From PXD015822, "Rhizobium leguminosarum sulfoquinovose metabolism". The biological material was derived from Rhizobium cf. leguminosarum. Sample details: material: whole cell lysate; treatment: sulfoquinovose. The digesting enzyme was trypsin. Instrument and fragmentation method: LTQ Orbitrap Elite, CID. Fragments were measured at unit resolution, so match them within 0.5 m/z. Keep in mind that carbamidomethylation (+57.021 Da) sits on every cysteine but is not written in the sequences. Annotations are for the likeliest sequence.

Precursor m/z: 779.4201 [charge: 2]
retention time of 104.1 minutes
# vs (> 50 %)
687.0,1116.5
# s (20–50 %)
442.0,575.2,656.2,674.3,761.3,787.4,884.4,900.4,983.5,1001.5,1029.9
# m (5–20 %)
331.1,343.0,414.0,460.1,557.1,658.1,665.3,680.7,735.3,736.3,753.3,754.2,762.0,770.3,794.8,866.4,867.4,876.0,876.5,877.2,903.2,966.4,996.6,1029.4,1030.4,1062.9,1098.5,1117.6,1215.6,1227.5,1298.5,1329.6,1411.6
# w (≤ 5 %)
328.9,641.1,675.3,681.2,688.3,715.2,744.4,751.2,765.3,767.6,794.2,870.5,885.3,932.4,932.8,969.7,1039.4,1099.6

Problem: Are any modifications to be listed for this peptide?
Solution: No reportable modification.

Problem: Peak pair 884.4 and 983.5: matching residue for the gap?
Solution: The gap amounts to 99.1; the matching residue is valine (V) at residue mass 99.1.

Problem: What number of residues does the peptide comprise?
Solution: Length: 14 residues.

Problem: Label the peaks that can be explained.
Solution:
y_3: 331.1
y_4: 460.1
y_5: 575.2
y_6: 674.3
y_7: 787.4
y_8: 900.4
y_9: 1001.5
y_10: 1116.5
y_11: 1215.6
y_12: 1329.6
y_12 2+: 665.3
b_3: 343.0
b_5: 557.1
b_6: 658.1
b_8: 884.4
b_9: 983.5
b_10: 1098.5
b_11: 1227.5
b_12: 1298.5
b_13: 1411.6
b_6-NH3: 641.1
b_7-H2O: 753.3
b_8-H2O: 866.4
b_9-NH3: 966.4
y_6-H2O or y_12-H2O 2+: 656.2
y_6 isotope: 675.3
b_7-H2O isotope: 754.2
b_8 isotope: 885.3
b_10 isotope: 1099.6
y_10 isotope: 1117.6

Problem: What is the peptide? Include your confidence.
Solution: DINVDTLIVDEALK
Probability: 99%

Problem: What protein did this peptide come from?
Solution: 3-oxoacyl-ACP synthase (A4U53_08160, A0A179BAI2, Rhizobium leguminosarum), residues 113 to 126; number of other genes with the same peptide: 20.

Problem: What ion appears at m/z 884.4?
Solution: Peak m/z 884.4 -> b_8: the first 8 residues (DINVDTLI), charge 1+.